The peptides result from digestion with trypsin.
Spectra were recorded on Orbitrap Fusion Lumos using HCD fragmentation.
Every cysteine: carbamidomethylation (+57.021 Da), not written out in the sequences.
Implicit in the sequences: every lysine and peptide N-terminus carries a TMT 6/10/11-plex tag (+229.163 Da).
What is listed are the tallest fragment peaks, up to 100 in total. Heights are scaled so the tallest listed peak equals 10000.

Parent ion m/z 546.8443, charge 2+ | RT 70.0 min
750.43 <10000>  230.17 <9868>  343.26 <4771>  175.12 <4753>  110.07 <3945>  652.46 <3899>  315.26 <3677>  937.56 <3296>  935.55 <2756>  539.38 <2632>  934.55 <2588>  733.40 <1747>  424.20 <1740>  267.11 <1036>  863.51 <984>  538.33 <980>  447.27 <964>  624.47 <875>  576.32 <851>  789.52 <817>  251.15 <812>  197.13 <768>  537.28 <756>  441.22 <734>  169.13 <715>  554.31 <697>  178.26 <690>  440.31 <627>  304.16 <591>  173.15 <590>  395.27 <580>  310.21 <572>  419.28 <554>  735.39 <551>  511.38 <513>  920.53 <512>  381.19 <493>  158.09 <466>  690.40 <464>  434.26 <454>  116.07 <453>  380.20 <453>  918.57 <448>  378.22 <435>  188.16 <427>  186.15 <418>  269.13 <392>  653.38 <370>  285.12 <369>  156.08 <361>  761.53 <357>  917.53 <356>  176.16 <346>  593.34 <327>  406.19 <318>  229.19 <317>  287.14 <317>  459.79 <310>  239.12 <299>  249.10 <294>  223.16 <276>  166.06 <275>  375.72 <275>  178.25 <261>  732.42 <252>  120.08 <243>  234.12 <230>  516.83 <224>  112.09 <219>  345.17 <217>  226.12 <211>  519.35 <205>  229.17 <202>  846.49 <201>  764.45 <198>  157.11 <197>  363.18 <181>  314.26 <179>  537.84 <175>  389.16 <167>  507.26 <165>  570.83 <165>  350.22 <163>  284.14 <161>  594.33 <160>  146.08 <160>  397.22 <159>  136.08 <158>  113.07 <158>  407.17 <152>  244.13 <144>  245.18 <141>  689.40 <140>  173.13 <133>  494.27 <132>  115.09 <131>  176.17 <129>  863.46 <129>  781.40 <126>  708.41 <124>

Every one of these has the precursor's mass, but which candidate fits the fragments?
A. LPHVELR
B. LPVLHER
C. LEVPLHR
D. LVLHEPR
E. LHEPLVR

Final answer: B, LPVLHER. The counts of b and y ions that match are 8 for A, 15 for B, 6 for C, 6 for D and 6 for E.

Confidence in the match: almost certain
Labelled peaks: immonium H at 110.07; immonium R-NH3 at 112.09; y1-H2O at 157.11; y1-NH3 at 158.09; int. PV-CO at 169.13; y1 at 175.12; int. PV at 197.13; int. LH-CO at 223.16; cleaved tag at 230.17; int. HE-CO at 239.12; int. HE-H2O at 249.10; int. LH at 251.15; int. HE at 267.11; y2-NH3 at 287.14; y2 at 304.16; int. PVL at 310.21; a1 at 315.26; b1 at 343.26; int. VLH at 350.22; y6 2+ at 375.72; int. LHE at 380.20; b5 2+ at 395.27; y3-NH3 at 424.20; b2 at 440.31; y3 at 441.22; int. PVLH at 447.27; b6 2+ at 459.79; a3 at 511.38; y4-NH3 at 537.28; parent-H2O 2+ at 537.84; parent-NH3 2+ at 538.33; b3 at 539.38; y4 at 554.31; int. PVLHE at 576.32; a4 at 624.47; b4 at 652.46; y5 at 653.38; y6-H2O at 732.42; y6-NH3 at 733.40; y6 at 750.43; a5 at 761.53; b5 at 789.52; b6 at 918.57